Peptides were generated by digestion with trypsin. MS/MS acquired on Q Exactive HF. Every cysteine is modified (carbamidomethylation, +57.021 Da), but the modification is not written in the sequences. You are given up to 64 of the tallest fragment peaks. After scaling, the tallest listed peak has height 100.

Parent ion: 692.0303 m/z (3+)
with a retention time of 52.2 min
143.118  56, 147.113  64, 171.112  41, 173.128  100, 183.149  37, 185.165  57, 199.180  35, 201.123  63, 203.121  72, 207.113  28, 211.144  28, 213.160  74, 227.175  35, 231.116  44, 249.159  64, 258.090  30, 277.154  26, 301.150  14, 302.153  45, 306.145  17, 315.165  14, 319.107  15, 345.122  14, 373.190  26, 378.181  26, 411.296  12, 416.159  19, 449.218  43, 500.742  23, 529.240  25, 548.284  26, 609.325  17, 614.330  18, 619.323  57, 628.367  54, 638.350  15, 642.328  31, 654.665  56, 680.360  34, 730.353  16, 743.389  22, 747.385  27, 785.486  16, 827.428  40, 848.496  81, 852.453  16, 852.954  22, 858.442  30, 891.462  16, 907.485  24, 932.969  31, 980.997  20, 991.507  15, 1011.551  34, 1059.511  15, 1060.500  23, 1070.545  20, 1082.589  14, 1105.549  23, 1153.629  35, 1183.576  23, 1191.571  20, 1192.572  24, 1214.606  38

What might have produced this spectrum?
IPCSALLKDDITQAVACAK
Confidence: 0.99

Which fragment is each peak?
147.113 is y1 | 201.123 is y2-NH3 | 619.323 is y6 | 449.218 is y4 | 183.149 is a2 | 642.328 is b6 | 211.144 is b2 | 747.385 is y7 | 548.284 is y5 | 378.181 is y3 | 529.240 is b5 | 1192.572 is y11 isotope | 852.954 is y16++ isotope | 1191.571 is y11 | 980.997 is y18++ | 416.159 is int(PCSA) | 614.330 is a6 | 852.453 is y16++ | 730.353 is y7-NH3 | 319.107 is int(CSA) | 1059.511 is y10-NH3 | 301.150 is int(TQA) | 345.122 is int(PCS)

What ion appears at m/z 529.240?
m/z 529.240 corresponds to b5, i.e. the first 5 residues (IPCSA), charge 1+.

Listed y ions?
y1, y3, y4, y5, y6, y7, y11, y16 and y18.